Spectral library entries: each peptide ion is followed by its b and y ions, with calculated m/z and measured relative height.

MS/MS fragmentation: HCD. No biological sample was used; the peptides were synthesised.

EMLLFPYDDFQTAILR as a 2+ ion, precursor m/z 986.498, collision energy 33
175.119 : 92 y1
261.090 : 327 b2
288.203 : 37 y2
374.174 : 301 b3
401.287 : 16 y3
472.324 : 18 y4
487.258 : 33 b4
573.372 : 21 y5
634.327 : 8 b5
669.838 : 65 y11++
701.430 : 20 y6
743.372 : 20 y12++
848.499 : 158 y7
963.526 : 116 y8
1078.553 : 88 y9
1241.616 : 83 y10
1338.669 : 1000 y11
1485.737 : 255 y12
1598.821 : 49 y13

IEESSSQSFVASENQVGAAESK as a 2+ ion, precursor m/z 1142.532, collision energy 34
234.145 : 348 y2
243.134 : 360 b2
372.177 : 203 b3
434.225 : 300 y4
505.262 : 195 y5
562.283 : 890 y6
661.352 : 411 y7
1032.496 : 210 y10
1119.528 : 329 y11
1190.565 : 1000 y12
1289.633 : 495 y13
1523.734 : 318 y15

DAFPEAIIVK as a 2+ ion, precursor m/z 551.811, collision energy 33
147.113 : 178 y1
187.071 : 290 b2
246.181 : 82 y2
272.197 : 26 y5++
334.140 : 39 b3
359.265 : 129 y3
385.245 : 701 y7++
458.779 : 69 y8++
472.349 : 59 y4
543.386 : 149 y5
672.429 : 232 y6
769.482 : 1000 y7
916.550 : 70 y8

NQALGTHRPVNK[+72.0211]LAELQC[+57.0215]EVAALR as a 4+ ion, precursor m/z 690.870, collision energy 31
175.119 : 313 y1
288.203 : 31 y2
314.146 : 119 b3
359.240 : 414 y3
427.230 : 250 b4
430.277 : 566 y4
484.251 : 31 b5
501.279 : 59 b13+++
524.958 : 119 b14+++
529.346 : 374 y5
530.284 : 21 y9++
567.973 : 130 b15+++
594.815 : 112 b11++
658.388 : 212 y6
694.873 : 238 b12++
751.415 : 538 b13++
851.455 : 1000 b15++
878.459 : 56 b8
907.997 : 180 b16++
972.026 : 208 b17++
1020.057 : 23 y17++

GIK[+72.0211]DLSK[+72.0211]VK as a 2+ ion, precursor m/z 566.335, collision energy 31
147.113 : 898 y1
171.113 : 474 b2
246.181 : 126 y2
300.174 : 119 b5++
371.229 : 350 b3
443.748 : 21 b7++
446.297 : 209 y3
481.282 : 509 y7++
486.256 : 128 b4
533.329 : 509 y4
537.824 : 28 y8++
599.340 : 23 b5
646.413 : 260 y5
761.440 : 1000 y6
961.556 : 927 y7
985.556 : 18 b8

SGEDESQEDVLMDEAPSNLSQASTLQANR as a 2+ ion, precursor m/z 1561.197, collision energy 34
175.119 : 215 y1
360.199 : 186 y3
389.130 : 129 b4
488.258 : 229 y4
518.173 : 139 b5
601.342 : 115 y5
605.205 : 91 b6
702.389 : 197 y6
733.263 : 101 b7
789.421 : 240 y7
860.458 : 273 y8
862.306 : 71 b8
977.333 : 170 b9
988.517 : 156 y9
1075.549 : 314 y10
1076.401 : 82 b10
1188.633 : 117 y11
1302.676 : 142 y12
1486.761 : 1000 y14
1557.798 : 321 y15
1686.841 : 123 y16
1801.868 : 147 y17
1932.908 : 157 y18

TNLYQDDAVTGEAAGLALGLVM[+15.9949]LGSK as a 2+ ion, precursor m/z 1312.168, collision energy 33
147.113 : 191 y1
216.098 : 1000 b2
234.145 : 62 y2
291.166 : 251 y3
329.182 : 617 b3
404.250 : 183 y4
492.245 : 63 b4
551.286 : 315 y5
620.304 : 137 b5
650.354 : 201 y6
763.438 : 108 y7
820.460 : 308 y8
921.395 : 87 b8
933.544 : 181 y9
1004.581 : 176 y10
1117.665 : 71 y11
1174.686 : 134 y12
1502.825 : 94 y16
1603.872 : 111 y17